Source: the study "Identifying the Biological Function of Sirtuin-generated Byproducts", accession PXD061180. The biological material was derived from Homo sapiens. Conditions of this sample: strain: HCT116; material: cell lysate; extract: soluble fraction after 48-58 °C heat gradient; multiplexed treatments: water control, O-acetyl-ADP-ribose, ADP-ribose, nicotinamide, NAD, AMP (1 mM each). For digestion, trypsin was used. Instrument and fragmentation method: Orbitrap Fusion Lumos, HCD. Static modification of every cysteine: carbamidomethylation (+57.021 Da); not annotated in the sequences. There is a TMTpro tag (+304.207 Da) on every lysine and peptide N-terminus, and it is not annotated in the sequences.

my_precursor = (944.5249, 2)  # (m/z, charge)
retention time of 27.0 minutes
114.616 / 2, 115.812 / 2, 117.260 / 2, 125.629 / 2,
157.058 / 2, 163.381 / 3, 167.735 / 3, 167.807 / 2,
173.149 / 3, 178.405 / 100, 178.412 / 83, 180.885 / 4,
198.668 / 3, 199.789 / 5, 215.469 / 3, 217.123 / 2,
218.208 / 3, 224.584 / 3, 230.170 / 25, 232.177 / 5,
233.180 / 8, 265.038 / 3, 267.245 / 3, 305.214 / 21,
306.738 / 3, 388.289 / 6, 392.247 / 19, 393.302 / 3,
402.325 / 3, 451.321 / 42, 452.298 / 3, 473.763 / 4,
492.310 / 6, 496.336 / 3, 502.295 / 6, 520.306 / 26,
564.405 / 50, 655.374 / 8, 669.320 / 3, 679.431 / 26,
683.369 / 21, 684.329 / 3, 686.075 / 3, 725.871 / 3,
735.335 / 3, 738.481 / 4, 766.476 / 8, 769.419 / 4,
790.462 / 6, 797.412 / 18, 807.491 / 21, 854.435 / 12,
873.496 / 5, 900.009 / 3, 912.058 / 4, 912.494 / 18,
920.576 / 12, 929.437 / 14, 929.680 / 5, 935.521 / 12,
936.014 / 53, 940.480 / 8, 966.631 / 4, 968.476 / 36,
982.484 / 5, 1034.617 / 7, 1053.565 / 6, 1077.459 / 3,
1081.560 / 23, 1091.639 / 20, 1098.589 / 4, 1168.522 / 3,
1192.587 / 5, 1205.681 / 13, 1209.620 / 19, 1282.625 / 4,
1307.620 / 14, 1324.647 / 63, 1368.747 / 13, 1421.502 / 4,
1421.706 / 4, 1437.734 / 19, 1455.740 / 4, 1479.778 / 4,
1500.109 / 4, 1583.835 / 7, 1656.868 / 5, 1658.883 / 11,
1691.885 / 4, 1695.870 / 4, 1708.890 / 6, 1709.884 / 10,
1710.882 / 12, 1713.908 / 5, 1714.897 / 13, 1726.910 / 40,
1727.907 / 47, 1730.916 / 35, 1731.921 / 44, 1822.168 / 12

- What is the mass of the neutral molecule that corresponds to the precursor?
  Applying (m/z − 1.00728) × 2 yields 1887.035 Da.

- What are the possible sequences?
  {"SQYNGNLQDLK": 0.99}

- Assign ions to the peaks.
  [(305.214, "intact tag"), (392.247, "b1"), (451.321, "y1"), (492.310, "a2"), (502.295, "b2-H2O"), (520.306, "b2"), (564.405, "y2"), (655.374, "a3"), (679.431, "y3"), (683.369, "b3"), (769.419, "a4"), (790.462, "y4-NH3"), (797.412, "b4"), (807.491, "y4"), (854.435, "b5"), (920.576, "y5"), (935.521, "p-H2O^2+"), (936.014, "p-NH3^2+"), (940.480, "a6"), (968.476, "b6"), (1034.617, "y6"), (1053.565, "a7"), (1081.560, "b7"), (1091.639, "y7"), (1192.587, "b8-NH3"), (1205.681, "y8"), (1209.620, "b8"), (1307.620, "b9-NH3"), (1324.647, "b9"), (1368.747, "y9"), (1437.734, "b10"), (1479.778, "y10-NH3")]

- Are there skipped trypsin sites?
  There are none.

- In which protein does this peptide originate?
  Cold shock domain-containing protein E1 (CSDE1, O75534), residues 54 to 64.

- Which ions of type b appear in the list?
  b1, b2, b3, b4, b5, b6, b7, b8, b9 and b10.

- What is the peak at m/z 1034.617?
  m/z 1034.617 is y6: the last 6 residues (NLQDLK), charge 1+.